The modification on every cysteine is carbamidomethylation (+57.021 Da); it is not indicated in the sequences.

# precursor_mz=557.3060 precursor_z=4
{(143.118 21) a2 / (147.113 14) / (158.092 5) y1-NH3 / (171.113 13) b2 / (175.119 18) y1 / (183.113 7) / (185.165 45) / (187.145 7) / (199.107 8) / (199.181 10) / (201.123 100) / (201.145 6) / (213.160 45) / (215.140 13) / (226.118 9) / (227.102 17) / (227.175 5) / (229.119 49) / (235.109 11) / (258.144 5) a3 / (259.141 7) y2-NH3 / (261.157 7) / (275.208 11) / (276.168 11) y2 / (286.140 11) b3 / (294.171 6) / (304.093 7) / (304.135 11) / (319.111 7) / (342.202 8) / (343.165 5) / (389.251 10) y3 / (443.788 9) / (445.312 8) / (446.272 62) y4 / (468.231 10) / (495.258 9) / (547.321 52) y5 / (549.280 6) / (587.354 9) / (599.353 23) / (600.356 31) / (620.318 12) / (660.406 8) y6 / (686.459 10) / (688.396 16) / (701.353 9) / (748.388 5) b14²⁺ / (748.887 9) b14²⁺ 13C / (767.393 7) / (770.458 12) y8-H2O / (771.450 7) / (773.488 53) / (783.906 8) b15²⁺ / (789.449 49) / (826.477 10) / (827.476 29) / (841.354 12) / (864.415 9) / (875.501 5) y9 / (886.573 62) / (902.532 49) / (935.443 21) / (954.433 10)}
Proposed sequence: VADFGVLHRNELSGALTGLTR (prob. 99%)
Monoisotopic mass: 2225.1917 Da; Mass error: +1.4 ppm; Matched intensity: 23%; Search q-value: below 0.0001; Taxon: Bos taurus; Neutral mass: 2225.195 Da; Order taken from the database: V1-A2, F4-L12, S13-G14
Probable co-eluting peptide: VLITTDLLAR (2+, m/z 557.85): b2 213.16, y5 587.35, y6 688.40, y7 789.45, y8 902.53

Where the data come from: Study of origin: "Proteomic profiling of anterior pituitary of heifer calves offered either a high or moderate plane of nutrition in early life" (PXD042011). This sample is of Bos taurus origin. Experimental condition: material: anterior pituitary; time: 21 weeks of age. Proteins were proteolysed with trypsin. Fragmentation: HCD; instrument: Q Exactive HF.